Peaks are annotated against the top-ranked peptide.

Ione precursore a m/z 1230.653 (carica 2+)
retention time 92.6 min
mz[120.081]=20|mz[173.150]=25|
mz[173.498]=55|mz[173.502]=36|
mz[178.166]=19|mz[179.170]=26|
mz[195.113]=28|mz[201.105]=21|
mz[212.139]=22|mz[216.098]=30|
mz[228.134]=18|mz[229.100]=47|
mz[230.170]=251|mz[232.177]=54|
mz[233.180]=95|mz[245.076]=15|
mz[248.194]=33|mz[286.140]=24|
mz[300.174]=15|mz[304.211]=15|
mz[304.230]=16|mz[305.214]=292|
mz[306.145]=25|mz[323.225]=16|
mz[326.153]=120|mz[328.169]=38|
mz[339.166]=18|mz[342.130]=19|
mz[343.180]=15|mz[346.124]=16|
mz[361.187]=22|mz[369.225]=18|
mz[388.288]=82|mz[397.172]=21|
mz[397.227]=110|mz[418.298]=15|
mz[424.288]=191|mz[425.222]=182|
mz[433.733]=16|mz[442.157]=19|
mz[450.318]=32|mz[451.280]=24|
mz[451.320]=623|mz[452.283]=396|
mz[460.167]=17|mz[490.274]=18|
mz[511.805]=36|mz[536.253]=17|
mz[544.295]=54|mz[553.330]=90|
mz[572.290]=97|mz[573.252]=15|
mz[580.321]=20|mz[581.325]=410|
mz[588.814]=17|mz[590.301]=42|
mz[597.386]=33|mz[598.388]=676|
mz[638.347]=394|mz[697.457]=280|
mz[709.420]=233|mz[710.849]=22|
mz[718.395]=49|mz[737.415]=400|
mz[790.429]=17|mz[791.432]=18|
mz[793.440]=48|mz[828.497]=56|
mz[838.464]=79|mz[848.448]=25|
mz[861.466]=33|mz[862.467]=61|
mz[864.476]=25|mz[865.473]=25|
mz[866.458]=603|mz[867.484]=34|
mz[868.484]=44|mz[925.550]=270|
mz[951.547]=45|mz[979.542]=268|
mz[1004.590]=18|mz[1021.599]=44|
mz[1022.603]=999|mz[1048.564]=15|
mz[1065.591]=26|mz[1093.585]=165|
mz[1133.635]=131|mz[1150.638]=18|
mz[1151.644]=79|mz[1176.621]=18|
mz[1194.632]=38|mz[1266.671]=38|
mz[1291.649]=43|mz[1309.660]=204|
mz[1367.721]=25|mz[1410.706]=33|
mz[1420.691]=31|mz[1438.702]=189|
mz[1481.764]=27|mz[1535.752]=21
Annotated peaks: y1 +K(tmtpro) (451.320), y2 +F (598.388), y3 +V (697.457), y4 +M (828.497), y5 +P (925.550), y6 +P (1022.603), y7 +E (1151.644), y8 +D (1266.671), y9 +T (1367.721), y10 +N (1481.764), b1 +(tmtpro)-F (452.283), b2 +E (581.325), b3 +G (638.347), b4 +V (737.415), b5 +E (866.458), b6 +L (979.542), b7 +N (1093.585), b8 +T (1194.632), b9 +D (1309.660), b10 +E (1438.702), b11 +P (1535.752), y7-H2O (1133.635), b5-H2O (848.448), b8-H2O (1176.621), b9-H2O (1291.649), b10-H2O (1420.691), a1 (424.288), a2 (553.330), a4 (709.420), a5 (838.464), a6 (951.547), a7 (1065.591), a10 (1410.706), PP internal (195.113), PM-CO internal (201.105), NT internal (216.098), LN internal (228.134), PM internal (229.100), DE internal (245.076), EGV internal (286.140), PPM internal (326.153), PMV internal (328.169), DEP internal (342.130), TDE internal (346.124), PPMV internal (425.222), NTDE internal (460.167), PPMVF internal (572.290), Imm-F (120.081), cleaved tag (305.214)
Matches:
1. (tmtpro)-FEGVELNTDEPPMVFK(tmtpro) 0.99
Explained intensity: 82%
Bond coverage: 15 of 15
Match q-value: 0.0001
Protein match: Ubiquitin carboxyl-terminal hydrolase (Usp14, Q5U2N2)
Protein's organism: Rattus norvegicus

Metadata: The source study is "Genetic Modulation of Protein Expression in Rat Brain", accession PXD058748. Source species: Rattus norvegicus. Recorded for this sample: material: whole brain. The digest was prepared with trypsin. Mass spectrometer Orbitrap Fusion, fragmentation HCD.